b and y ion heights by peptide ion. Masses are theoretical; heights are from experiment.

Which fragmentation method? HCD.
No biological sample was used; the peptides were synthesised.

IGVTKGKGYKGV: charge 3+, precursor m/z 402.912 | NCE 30
-----
- 118.086 : 30 = y1
- 171.113 : 70 = b2
- 175.108 : 40 = y2
- 303.203 : 70 = y3
- 418.753 : 90 = y8 2+
- 466.266 : 20 = y4
- 469.277 : 300 = y9 2+
- 518.811 : 120 = y10 2+
- 523.287 : 50 = y5
- 547.322 : 999 = y11 2+
- 651.382 : 30 = y6
- 708.404 : 210 = y7
- 836.499 : 70 = y8
- 937.547 : 90 = y9
-----

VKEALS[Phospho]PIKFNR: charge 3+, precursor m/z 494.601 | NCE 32
-----
- 175.119 : 240 = y1
- 228.171 : 250 = b2
- 282.666 : 140 = y4 2+
- 289.162 : 110 = y2
- 339.208 : 90 = y5 2+
- 357.213 : 130 = b3
- 387.735 : 480 = y6 2+
- 436.230 : 979 = y3
- 471.234 : 80 = y7 2+
- 527.776 : 60 = y8 2+
- 563.294 : 230 = y9 2+
- 564.325 : 999 = y4
- 627.816 : 360 = y10 2+
- 677.409 : 270 = y5
- 691.863 : 300 = y11 2+
- 774.462 : 589 = y6
- 941.460 : 50 = y7
-----

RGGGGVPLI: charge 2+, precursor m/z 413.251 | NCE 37
-----
- 132.102 : 140 = y1
- 245.186 : 60 = y2
- 342.239 : 40 = y3
- 385.194 : 280 = b5
- 484.263 : 999 = b6
- 581.315 : 30 = b7
- 694.399 : 50 = b8
-----

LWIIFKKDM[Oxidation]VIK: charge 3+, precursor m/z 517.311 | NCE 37
-----
- 147.113 : 549 = y1
- 260.197 : 190 = y2
- 300.171 : 999 = b2
- 413.255 : 110 = b3
- 439.262 : 120 = y7 2+
- 506.301 : 110 = y4
- 512.797 : 260 = y8 2+
- 569.339 : 210 = y9 2+
- 621.328 : 160 = y5
- 625.881 : 80 = y10 2+
- 749.423 : 360 = y6
- 877.518 : 330 = y7
- 1024.586 : 370 = y8
- 1137.670 : 190 = y9
-----

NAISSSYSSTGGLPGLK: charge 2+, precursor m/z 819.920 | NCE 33
-----
- 147.113 : 130 = y1
- 186.087 : 509 = b2
- 260.197 : 30 = y2
- 299.171 : 420 = b3
- 317.218 : 60 = y3
- 386.203 : 50 = b4
- 414.271 : 999 = y4
- 527.355 : 50 = y5
- 584.377 : 40 = y6
- 641.398 : 120 = y7
- 742.446 : 100 = y8
- 829.478 : 110 = y9
- 916.510 : 190 = y10
- 1079.573 : 110 = y11
- 1166.605 : 90 = y12
- 1253.637 : 90 = y13
- 1322.622 : 30 = b14
- 1340.669 : 270 = y14
-----

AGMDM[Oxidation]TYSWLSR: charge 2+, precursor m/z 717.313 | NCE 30
-----
- 129.066 : 20 = b2
- 175.119 : 160 = y1
- 260.106 : 80 = b3
- 262.151 : 380 = y2
- 375.133 : 150 = b4
- 375.235 : 390 = y3
- 522.169 : 50 = b5
- 561.314 : 340 = y4
- 587.763 : 40 = y9 2+
- 623.216 : 40 = b6
- 648.346 : 839 = y5
- 653.284 : 40 = y10 2+
- 681.794 : 20 = y11 2+
- 786.280 : 10 = b7
- 811.410 : 829 = y6
- 912.457 : 999 = y7
- 1059.493 : 230 = y8
- 1174.520 : 260 = y9
- 1305.560 : 20 = y10
-----

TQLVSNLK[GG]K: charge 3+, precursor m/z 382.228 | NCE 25
-----
- 147.113 : 130 = y1
- 230.114 : 999 = b2
- 251.671 : 20 = y3 2+
- 308.692 : 10 = y4 2+
- 343.198 : 410 = b3
- 352.208 : 60 = y5 2+
- 389.251 : 440 = y2
- 401.743 : 80 = y6 2+
- 442.266 : 180 = b4
- 458.285 : 60 = y7 2+
- 502.335 : 250 = y3
- 529.298 : 40 = b5
- 616.378 : 160 = y4
- 643.341 : 40 = b6
- 703.410 : 909 = y5
- 756.425 : 10 = b7
- 802.478 : 180 = y6
-----

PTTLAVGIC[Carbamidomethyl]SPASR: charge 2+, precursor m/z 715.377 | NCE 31
-----
- 175.119 : 140 = y1
- 199.108 : 130 = b2
- 300.155 : 170 = b3
- 413.239 : 170 = b4
- 430.241 : 80 = y4
- 484.277 : 310 = b5
- 517.273 : 90 = y5
- 583.345 : 100 = b6
- 640.366 : 40 = b7
- 677.304 : 220 = y6
- 790.388 : 150 = y7
- 847.409 : 999 = y8
- 946.477 : 559 = y9
- 1017.515 : 519 = y10
- 1130.599 : 130 = y11
- 1231.646 : 210 = y12
- 1332.694 : 50 = y13
-----

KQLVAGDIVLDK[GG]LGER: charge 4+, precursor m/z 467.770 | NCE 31
-----
- 175.119 : 170 = y1
- 235.160 : 30 = b4 2+
- 257.161 : 50 = b2
- 270.679 : 30 = b5 2+
- 304.162 : 90 = y2
- 348.533 : 20 = y8 3+
- 356.703 : 40 = b7 2+
- 358.706 : 140 = y5 2+
- 361.183 : 769 = y3
- 370.245 : 330 = b3
- 413.245 : 20 = b8 2+
- 416.220 : 180 = y6 2+
- 467.256 : 110 = y12 3+
- 469.313 : 490 = b4
- 472.762 : 629 = y7 2+
- 474.267 : 500 = y4
- 522.296 : 420 = y8 2+
- 540.350 : 140 = b5
- 578.838 : 50 = y9 2+
- 597.372 : 110 = b6
- 636.351 : 20 = y10 2+
- 664.862 : 50 = y11 2+
- 700.381 : 40 = y12 2+
- 712.399 : 999 = b7
- 716.405 : 270 = y5
- 825.483 : 340 = b8
- 831.432 : 869 = y6
- 924.551 : 60 = b9
- 944.516 : 509 = y7
- 1043.584 : 140 = y8
-----